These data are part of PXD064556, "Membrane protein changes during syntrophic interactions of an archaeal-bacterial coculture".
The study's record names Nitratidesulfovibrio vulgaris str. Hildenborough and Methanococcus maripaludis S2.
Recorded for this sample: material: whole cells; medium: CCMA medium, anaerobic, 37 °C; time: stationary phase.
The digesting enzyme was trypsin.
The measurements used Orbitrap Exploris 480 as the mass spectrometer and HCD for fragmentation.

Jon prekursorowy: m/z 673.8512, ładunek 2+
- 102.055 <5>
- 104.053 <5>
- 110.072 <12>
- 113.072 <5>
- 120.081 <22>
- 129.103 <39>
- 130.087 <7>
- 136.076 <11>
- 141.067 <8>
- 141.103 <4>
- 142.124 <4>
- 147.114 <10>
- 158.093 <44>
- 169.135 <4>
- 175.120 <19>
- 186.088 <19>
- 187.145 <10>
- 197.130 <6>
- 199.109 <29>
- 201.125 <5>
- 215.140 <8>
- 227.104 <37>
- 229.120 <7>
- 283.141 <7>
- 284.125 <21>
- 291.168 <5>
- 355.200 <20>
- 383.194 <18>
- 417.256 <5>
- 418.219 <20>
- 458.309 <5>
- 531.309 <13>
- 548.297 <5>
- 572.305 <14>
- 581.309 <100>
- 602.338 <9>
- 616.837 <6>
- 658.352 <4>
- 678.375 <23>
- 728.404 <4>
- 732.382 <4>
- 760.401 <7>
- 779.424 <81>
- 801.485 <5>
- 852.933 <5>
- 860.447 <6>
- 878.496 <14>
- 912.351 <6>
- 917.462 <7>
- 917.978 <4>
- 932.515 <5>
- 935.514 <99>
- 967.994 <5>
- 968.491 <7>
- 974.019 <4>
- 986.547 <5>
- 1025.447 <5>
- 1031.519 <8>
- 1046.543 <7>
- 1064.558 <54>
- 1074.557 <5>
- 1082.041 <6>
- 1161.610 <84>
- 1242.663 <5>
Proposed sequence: NAPEGVTFLGWR (high)
Modifications: none
Elemental formula: C62H91N17O17
Calculated monoisotopic mass: 1345.6779 Da
Error: +7.4 ppm
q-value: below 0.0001
Source protein: Glycosyl transferase, group 1 family protein (DVU_0280, Q72FD4)
Location: 254-265
Taxon: Nitratidesulfovibrio vulgaris
Annotated peaks: [(175.12, "y1+ +R"), (418.22, "y3+ +GW"), (531.31, "y4+ +L"), (678.38, "y5+ +F"), (779.42, "y6+ +T"), (878.50, "y7+ +V"), (935.51, "y8+ +G"), (1064.56, "y9+ +E"), (1161.61, "y10+ +P"), (581.31, "y10++"), (186.09, "b2+ +NA"), (283.14, "b3+ +P"), (1046.54, "y9-H2O+"), (572.31, "y10-H2O++"), (968.49, "b10-H2O+"), (158.09, "a2+"), (199.11, "internal PE-CO"), (201.13, "internal VT"), (227.10, "internal PE"), (284.13, "internal PEG"), (383.19, "internal PEGV"), (102.06, "imm(E)"), (120.08, "imm(F)")]